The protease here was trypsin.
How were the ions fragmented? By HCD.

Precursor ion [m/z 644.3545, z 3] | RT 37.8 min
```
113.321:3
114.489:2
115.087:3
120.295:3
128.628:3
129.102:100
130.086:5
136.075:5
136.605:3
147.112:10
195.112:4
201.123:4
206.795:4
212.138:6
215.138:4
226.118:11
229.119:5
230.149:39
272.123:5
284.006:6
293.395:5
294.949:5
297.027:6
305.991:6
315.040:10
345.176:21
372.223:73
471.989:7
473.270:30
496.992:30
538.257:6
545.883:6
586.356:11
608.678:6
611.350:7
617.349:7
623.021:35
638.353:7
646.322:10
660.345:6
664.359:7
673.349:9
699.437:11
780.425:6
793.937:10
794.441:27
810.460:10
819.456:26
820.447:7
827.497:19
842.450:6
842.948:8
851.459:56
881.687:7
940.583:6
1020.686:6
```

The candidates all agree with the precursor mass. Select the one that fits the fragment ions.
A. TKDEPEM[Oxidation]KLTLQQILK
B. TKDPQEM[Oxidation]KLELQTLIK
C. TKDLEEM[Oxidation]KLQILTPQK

TKDLEEM[Oxidation]KLQILTPQK, listed as C.

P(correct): 99%
Peak annotations: 147.112 -> y1, 372.223 -> y3, 473.270 -> y4, 586.356 -> y5, 699.437 -> y6, 827.497 -> y7, 940.583 -> y8, 793.937 -> y13^2+, 851.459 -> y14^2+, 230.149 -> b2, 345.176 -> b3, 673.349 -> b11^2+, 780.425 -> b13^2+, 129.102 -> y1-H2O, 130.086 -> y1-NH3, 819.456 -> y14-CH4SO^2+, 842.450 -> y14-H2O^2+, 842.948 -> y14-NH3^2+, 212.138 -> b2-H2O, 623.021 -> p-CH4SO^3+, 638.353 -> p-H2O^3+, 201.123 -> int(DL-CO), 215.138 -> int(LT), 226.118 -> int(PQ), 229.119 -> int(DL)